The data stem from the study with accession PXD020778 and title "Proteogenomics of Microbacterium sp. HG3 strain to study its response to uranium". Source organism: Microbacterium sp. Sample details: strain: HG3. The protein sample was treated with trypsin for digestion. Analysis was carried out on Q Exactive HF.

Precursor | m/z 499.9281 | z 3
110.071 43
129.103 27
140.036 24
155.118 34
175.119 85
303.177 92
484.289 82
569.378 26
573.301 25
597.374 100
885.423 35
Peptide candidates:
1. VRVEIPEQEDQR (prob. 90%)
Modified residues: none
Formula: C62H104N20O23
Theoretical neutral mass: 1496.7583 Da
Mass error: +2.8 ppm
Backbone bonds with an ion: 4 of 11
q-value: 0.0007
Measured neutral mass: 1496.762 Da
Interpreted peaks: 597.37: b5, 303.18: y2, 175.12: y1, 484.29: b4, 569.38: a5